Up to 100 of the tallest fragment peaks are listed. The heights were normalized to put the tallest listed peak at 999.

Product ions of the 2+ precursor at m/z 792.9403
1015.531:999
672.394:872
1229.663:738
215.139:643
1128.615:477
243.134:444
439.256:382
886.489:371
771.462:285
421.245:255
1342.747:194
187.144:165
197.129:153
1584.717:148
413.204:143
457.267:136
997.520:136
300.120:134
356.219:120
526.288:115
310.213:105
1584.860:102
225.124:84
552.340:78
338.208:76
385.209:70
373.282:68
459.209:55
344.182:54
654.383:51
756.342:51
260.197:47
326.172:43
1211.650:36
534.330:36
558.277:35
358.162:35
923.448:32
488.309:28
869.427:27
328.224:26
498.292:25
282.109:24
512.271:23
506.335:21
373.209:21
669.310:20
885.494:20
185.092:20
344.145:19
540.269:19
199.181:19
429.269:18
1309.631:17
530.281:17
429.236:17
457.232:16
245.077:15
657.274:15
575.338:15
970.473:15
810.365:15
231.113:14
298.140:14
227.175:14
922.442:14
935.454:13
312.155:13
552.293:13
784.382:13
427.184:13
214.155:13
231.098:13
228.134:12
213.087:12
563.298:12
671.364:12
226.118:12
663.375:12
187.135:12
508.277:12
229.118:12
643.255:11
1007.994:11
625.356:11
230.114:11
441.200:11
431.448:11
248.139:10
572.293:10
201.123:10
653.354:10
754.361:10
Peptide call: EIITIEDVPSDILK - confident
Chemical formula: C71H121N15O25; Monoisotopic mass: 1583.8658 Da; Precursor mass error: +0.2 ppm; Backbone bonds with an ion: 11 of 13; Source protein: Protein MON2 (MON2, P48563); Location: 1155-1168; Protein's organism: Saccharomyces cerevisiae; Observed mass: 1583.866 Da
Annotated peaks: {"185.092": "internal PS", "197.129": "internal VP", "199.181": "internal II-CO", "201.123": "internal DI-CO", "215.139": "a2", "225.124": "b2-H2O", "227.175": "internal II", "229.118": "internal DI", "243.134": "b2", "245.077": "internal ED", "260.197": "y2", "282.109": "internal PSD-H2O", "300.120": "internal PSD", "312.155": "internal DVP", "326.172": "internal TIE-H2O", "328.224": "a3", "338.208": "b3-H2O", "344.145": "internal EDV", "344.182": "internal TIE", "356.219": "b3", "358.162": "internal IED", "373.282": "y3", "413.204": "internal PSDI", "429.236": "internal SDIL", "429.269": "a4", "439.256": "b4-H2O", "441.200": "internal EDVP", "457.232": "internal IEDV", "457.267": "b4", "459.209": "internal TIED", "488.309": "y4", "526.288": "internal PSDIL", "552.340": "b5-H2O", "575.338": "y5", "654.383": "y6-H2O", "672.394": "y6", "771.462": "y7", "886.489": "y8", "997.520": "y9-H2O", "1015.531": "y9", "1128.615": "y10", "1211.650": "y11-H2O", "1229.663": "y11", "1342.747": "y12"}

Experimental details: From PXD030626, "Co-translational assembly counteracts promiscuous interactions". Sampled organism(s): Saccharomyces cerevisiae. Recorded for this sample: material: affinity pull-down eluate. The digestion used trypsin. Source instrument: Orbitrap Fusion Lumos. Fragment peaks have been charge-reduced to 1+ wherever their charge could be determined.